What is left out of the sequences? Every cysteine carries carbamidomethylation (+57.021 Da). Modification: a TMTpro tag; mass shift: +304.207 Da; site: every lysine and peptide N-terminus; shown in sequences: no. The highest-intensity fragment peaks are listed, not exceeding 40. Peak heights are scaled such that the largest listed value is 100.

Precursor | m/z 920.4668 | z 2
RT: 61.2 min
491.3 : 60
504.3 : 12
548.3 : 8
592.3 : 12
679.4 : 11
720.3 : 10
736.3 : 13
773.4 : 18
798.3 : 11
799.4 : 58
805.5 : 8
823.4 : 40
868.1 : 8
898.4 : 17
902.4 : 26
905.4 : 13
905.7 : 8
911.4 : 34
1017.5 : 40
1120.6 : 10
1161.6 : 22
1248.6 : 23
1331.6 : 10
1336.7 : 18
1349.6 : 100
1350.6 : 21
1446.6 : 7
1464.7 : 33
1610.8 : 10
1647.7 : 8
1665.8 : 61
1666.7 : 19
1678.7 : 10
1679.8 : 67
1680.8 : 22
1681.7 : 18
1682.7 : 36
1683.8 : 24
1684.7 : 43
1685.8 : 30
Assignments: 504.3 -> y4, 720.3 -> y6, 1017.5 -> y9, 1161.6 -> y11, 1248.6 -> y12, 1349.6 -> y13, 1464.7 -> y14, 491.3 -> b2, 592.3 -> b3, 679.4 -> b4, 736.3 -> b5, 823.4 -> b6, 1120.6 -> b9, 1336.7 -> b11, 1665.8 -> b14, 1331.6 -> y13-H2O, 1446.6 -> y14-H2O, 805.5 -> b6-H2O, 1647.7 -> b14-H2O, 902.4 -> b7-H2O or y8-H2O, 911.4 -> precursor-H2O++, 1350.6 -> y13 13C, 1666.7 -> b14 13C
Best candidate: ADTSGSPSLSELTDR - secure, 99%
Formula: C69[13C]7H127N19[15N]2O31; Mass error: +0.4 ppm; Intensity explained: 60%; From protein: Siderophore biosynthesis non-ribosomal peptide synthetase modules, Bacillibactin synthetase component F (KY5_0911, A0A291Q2I1); Position in protein: 1370-1384; Species: Streptomyces formicae

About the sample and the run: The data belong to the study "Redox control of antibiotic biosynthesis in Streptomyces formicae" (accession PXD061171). Sample: Streptomyces formicae. The sample: material: whole-cell biomass; medium: SFM agar; time: 5 days growth. The peptides result from digestion with trypsin. Recorded with CID fragmentation (instrument: Orbitrap Eclipse). The fragment scans are low resolution (about ±0.5 m/z).